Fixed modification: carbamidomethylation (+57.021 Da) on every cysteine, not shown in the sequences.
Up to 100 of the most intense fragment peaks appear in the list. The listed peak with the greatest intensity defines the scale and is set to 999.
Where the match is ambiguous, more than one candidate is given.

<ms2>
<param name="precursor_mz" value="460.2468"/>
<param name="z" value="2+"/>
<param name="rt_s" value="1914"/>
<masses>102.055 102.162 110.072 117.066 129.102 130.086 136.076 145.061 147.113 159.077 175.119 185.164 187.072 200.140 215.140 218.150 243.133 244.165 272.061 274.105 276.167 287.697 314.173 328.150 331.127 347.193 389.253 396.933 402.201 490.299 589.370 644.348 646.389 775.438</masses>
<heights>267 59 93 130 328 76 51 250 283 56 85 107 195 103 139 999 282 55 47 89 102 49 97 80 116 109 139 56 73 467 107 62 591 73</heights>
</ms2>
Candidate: SGEGVTITR (confidence 0.99)
Chemical formula: C37H66N12O15; Mass error: +2.2 ppm; Explained intensity: 42%; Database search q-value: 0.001; Organism: Ramazzottius varieornatus; Measured neutral mass: 918.479 Da; Stretches of unproven order: S1-G2
Matched peaks: 102.055 is imm E | 117.066 is a2 | 145.061 is b2 | 175.119 is y1 | 274.105 is b3 | 276.167 is y2 | 331.127 is b4 | 389.253 is y3 | 490.299 is y4 | 589.370 is y5 | 646.389 is y6 | 775.438 is y7

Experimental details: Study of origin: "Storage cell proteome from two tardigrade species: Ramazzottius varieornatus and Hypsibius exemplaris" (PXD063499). The study's record names Ramazzottius varieornatus and Hypsibius exemplaris. The digestion used trypsin. Precursors were fragmented using HCD; instrument: Orbitrap Exploris 480.